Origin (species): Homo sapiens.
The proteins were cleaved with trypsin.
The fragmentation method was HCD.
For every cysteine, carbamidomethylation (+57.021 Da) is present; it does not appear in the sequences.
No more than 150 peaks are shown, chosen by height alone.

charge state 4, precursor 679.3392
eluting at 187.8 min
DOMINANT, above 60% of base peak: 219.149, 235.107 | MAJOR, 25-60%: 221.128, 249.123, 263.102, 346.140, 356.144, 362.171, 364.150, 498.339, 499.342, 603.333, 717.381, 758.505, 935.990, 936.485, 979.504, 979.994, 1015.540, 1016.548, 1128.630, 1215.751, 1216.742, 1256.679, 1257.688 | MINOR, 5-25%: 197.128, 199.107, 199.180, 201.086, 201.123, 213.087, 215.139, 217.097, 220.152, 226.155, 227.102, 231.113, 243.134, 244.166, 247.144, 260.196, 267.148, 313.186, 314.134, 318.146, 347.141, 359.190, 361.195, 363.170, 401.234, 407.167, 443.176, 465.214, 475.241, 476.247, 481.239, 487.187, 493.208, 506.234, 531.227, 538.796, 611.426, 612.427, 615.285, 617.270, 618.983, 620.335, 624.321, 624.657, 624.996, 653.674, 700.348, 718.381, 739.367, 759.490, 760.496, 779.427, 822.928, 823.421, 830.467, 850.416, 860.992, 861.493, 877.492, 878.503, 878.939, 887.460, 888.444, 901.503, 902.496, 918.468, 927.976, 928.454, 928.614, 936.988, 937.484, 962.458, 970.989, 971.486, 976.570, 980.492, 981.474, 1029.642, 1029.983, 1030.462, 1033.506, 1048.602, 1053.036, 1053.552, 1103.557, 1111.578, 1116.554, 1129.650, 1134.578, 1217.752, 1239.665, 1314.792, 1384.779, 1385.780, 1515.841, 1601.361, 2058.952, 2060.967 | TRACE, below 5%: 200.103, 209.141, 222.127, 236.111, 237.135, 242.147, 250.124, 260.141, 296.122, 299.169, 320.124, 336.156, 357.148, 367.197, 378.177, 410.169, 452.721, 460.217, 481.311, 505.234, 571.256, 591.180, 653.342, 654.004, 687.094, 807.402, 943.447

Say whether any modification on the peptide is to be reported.
No, nothing to report.

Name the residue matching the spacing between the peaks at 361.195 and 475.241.
With a residue mass of 114.043, asparagine (N) matches the gap of 114.046.

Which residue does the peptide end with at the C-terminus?
R (arginine).

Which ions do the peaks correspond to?
361.195 (y2), 475.241 (y3), 603.333 (y4), 717.381 (y5), 359.190 (y5++), 830.467 (y6), 901.503 (y7), 1015.540 (y8), 1128.630 (y9), 1256.679 (y10), 1384.779 (y11), 1515.841 (y12), 822.928 (y13++), 887.460 (y14++), 935.990 (y15++), 624.321 (y15+++), 979.504 (y16++), 653.342 (y16+++), 1053.036 (y17++), 1103.557 (y18++), 823.421 (y20+++), 247.144 (b2), 362.171 (b3), 850.416 (b14++), 700.348 (y5-NH3), 1239.665 (y10-NH3), 620.335 (y10-NH3++), 878.939 (y14-NH3++), 970.989 (y16-NH3++), 219.149 (a2), 296.122 (internal-SPE-H2O), 299.169 (internal-LNA), 314.134 (internal-SPE), 318.146 (internal-TFS-H2O), 336.156 (internal-TFS), 346.140 (internal-DFT-H2O), 356.144 (internal-PEE), 364.150 (internal-DFT), 410.169 (internal-FDF), 443.176 (internal-SPEE), 487.187 (internal-PEEM), 615.285 (internal-PEEMK), 220.152 (a2 M+1), 347.141 (internal-DFT-H2O M+1), 357.148 (internal-PEE M+1), 476.247 (y3 M+1), 624.657 (y15+++ M+1), 624.996 (y15+++ M+2), 718.381 (y5 M+1), 936.485 (y15++ M+1), 936.988 (y15++ M+2), 937.484 (y15++ M+3), 971.486 (y16-NH3++ M+1), 1016.548 (y8 M+1), 1257.688 (y10 M+1), 1385.780 (y11 M+1)

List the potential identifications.
  VFDFTFSPEEMKQLNALNKNWR, probability 0.99

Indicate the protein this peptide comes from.
Aldo-keto reductase family 1 member A1 (AKR1A1, P14550), residues 276 to 297.

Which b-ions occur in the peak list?
b2, b3 and b14.